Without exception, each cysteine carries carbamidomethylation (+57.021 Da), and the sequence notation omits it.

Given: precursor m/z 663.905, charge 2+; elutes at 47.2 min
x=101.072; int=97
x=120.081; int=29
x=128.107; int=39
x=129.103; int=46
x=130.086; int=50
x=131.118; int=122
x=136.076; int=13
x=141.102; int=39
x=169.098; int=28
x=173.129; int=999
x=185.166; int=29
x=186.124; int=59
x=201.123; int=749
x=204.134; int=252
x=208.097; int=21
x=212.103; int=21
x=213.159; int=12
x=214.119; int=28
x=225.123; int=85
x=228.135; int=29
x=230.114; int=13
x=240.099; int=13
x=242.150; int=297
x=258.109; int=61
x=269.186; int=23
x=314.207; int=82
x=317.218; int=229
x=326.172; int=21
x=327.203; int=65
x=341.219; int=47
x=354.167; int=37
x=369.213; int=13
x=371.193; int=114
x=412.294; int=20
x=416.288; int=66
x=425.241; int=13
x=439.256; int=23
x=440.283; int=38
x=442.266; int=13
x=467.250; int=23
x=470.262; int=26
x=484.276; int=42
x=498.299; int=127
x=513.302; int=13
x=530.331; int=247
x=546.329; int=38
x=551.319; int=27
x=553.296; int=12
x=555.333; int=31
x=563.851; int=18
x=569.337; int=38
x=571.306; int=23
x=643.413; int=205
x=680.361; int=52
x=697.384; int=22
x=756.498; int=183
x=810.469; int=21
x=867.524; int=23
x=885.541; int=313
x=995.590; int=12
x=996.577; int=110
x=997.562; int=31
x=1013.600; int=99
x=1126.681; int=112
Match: not identified

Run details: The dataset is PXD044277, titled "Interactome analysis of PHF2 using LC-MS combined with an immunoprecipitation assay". Sample source (organism): Homo sapiens. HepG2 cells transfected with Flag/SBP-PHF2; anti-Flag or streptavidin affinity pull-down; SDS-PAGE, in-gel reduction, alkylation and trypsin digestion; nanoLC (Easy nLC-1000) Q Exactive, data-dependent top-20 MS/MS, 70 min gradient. Experimental condition: strain: HepG2; material: cells; genotype: overexpression of Flag/SBP-tagged PHF2; extract: anti-Flag affinity pull-down; treatment: bait: Flag/SBP-PHF2. Peptides were produced with trypsin as the protease. Instrument: Q Exactive (fragmentation by HCD).